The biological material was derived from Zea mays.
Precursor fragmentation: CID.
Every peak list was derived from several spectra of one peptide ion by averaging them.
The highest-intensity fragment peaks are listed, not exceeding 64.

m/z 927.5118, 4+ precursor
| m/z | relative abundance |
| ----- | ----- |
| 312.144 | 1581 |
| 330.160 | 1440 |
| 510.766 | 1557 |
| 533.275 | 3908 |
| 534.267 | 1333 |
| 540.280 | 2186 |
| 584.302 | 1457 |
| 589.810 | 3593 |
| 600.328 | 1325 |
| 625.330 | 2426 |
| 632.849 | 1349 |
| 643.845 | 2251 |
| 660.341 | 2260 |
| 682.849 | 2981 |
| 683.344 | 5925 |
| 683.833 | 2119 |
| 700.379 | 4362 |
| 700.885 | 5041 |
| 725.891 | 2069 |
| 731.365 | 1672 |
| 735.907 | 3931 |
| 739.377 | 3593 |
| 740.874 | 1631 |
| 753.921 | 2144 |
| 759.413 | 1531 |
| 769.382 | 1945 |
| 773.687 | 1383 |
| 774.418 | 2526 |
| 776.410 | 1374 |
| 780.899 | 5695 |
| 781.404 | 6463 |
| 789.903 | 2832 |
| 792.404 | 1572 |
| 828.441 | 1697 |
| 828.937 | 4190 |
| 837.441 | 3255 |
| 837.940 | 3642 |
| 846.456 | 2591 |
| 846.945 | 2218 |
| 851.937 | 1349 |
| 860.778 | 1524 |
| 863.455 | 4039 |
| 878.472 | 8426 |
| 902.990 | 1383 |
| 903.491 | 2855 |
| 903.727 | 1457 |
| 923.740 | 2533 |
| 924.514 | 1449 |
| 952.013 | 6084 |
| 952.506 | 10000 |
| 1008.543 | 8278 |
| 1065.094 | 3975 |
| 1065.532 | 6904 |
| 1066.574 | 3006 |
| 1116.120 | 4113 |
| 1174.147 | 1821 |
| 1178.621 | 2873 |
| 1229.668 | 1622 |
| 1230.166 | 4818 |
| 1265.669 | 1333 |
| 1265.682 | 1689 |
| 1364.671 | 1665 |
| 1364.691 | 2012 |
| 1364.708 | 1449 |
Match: SLQVQHVAMALADLTLLFVWALSQSGLWRPVTR
How sure: 0.90
Also possible: none found
Monoisotopic mass: 3706.0181 Da | Order not shown by the fragments: S1-V7, M9-A10, Q24-R33
Explained peaks:
* 312.144 = b3-NH3
* 330.160 = DLT internal
* 533.275 = b10²⁺
* 589.810 = b11²⁺
* 600.328 = y10²⁺
* 625.330 = b12²⁺
* 643.845 = y11²⁺
* 682.849 = b13²⁺
* 700.379 = y12²⁺
* 700.885 = y12²⁺ M+1
* 735.907 = y13²⁺
* 739.377 = b14²⁺
* 774.418 = b7-H2O
* 780.899 = b15-H2O²⁺
* 781.404 = b15-NH3²⁺
* 789.903 = b15²⁺
* 792.404 = b7
* 828.937 = y14²⁺
* 837.441 = b16-H2O²⁺
* 837.940 = b16-NH3²⁺
* 846.456 = b16²⁺
* 846.945 = b16²⁺ M+1
* 863.455 = b8
* 878.472 = y15²⁺
* 902.990 = b17²⁺
* 903.491 = b17²⁺ M+1
* 952.013 = y16²⁺
* 952.506 = y16²⁺ M+1
* 1008.543 = y17²⁺
* 1065.094 = y18²⁺
* 1065.532 = b10
* 1178.621 = b11
* 1229.668 = y21²⁺
* 1364.691 = b13